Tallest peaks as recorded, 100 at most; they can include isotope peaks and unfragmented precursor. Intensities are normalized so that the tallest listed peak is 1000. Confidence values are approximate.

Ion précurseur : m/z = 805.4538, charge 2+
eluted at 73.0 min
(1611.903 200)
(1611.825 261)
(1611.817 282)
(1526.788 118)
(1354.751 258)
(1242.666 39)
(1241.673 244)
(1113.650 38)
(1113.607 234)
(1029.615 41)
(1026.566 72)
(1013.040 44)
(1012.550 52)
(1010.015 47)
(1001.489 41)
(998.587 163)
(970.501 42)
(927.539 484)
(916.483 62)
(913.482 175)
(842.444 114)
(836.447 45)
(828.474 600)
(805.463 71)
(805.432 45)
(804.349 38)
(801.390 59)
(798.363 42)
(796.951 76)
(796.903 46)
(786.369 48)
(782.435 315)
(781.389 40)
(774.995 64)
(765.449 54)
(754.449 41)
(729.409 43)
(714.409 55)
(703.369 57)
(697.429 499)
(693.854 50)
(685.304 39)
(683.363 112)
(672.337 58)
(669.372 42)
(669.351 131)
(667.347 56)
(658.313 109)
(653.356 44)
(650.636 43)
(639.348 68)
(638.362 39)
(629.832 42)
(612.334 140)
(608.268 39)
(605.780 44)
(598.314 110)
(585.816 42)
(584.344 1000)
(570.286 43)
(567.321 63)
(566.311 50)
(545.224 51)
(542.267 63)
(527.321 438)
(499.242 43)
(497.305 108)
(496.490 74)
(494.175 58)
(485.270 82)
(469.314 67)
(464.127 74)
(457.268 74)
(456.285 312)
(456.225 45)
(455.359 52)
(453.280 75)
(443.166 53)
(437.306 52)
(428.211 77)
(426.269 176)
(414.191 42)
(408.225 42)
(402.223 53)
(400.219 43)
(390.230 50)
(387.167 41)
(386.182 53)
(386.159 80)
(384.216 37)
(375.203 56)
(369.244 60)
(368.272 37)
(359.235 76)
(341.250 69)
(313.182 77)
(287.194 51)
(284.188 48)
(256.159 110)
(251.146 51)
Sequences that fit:
* ALALGADAVMLGAPLAR (0.99)
Intensity explained: 55%
Order not shown by the fragments: A1-A3, L15-R17
Peaks accounted for:
a4 341.250
y3 359.235
b4 369.244
b5 426.269
y4 456.285
a6 469.314
b6 497.305
y5 527.321
y6-NH3 567.321
y6 584.344
b7 612.334
y14-NH3^2 669.372
b8 683.363
y7 697.429
b9 782.435
precursor-NH3^2 796.951
y8 828.474
b10 913.482
y9 927.539
y10 998.587
b11 1026.566
y11 1113.607
y13 1241.673
y13 M+1 1242.666
y14 1354.751

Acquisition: Enzyme used for proteolysis: trypsin.